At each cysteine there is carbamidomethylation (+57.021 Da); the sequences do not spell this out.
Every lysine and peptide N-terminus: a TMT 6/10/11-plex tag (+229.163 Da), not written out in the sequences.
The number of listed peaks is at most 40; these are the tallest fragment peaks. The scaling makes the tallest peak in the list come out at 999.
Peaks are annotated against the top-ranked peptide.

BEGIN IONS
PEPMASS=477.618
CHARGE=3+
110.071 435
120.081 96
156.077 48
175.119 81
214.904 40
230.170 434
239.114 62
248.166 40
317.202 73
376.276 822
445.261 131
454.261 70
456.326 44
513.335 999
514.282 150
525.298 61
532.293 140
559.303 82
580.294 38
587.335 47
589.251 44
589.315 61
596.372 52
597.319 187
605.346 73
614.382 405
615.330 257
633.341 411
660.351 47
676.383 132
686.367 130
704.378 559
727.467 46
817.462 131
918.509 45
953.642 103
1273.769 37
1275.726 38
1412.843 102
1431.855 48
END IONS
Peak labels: [(110.071, "immonium H"), (230.170, "tag ion"), (239.114, "TH internal"), (317.202, "b1"), (376.276, "y1"), (445.261, "b2"), (513.335, "y2"), (514.282, "b3-H2O"), (532.293, "b3"), (596.372, "y3-H2O"), (605.346, "a4"), (614.382, "y3"), (615.330, "b4-H2O"), (633.341, "b4"), (676.383, "a5"), (686.367, "b5-H2O"), (704.378, "b5"), (727.467, "y4"), (817.462, "b6"), (918.509, "b7")]
Peptide: SQSTALTHK, probability 0.99
Modifications: only the fixed ones
Elemental formula: C56[13C]8H109N15[15N]2O19
Monoisotopic mass: 1429.8295 Da
Intensity explained: 81%
Bond coverage: 8 of 8
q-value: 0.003
Organism: Homo sapiens
Measured neutral mass: 1429.832 Da
Peptide ends: one end was not made by the enzyme

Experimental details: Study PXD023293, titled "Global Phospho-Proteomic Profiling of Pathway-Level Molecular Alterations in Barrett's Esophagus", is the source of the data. Taxon: Homo sapiens. Pilot study mapping proteome and phosphoproteome changes in Barrett's esophagus lesions versus paired adjacent normal squamous tissue and biopsies from non-Barrett's patients. Two cohorts of ten biopsies each (discovery, deeply fractionated; validation, shallow) were TMT-multiplexed, with phosphopeptide enrichment. Sample conditions: material: esophageal biopsy; multiplexed: Barrett's esophagus, paired adjacent normal and non-Barrett's control biopsies. Proteins were digested with trypsin. Run on Q Exactive HF-X. Where isotope peaks gave a fragment's charge, it was converted to its singly charged m/z.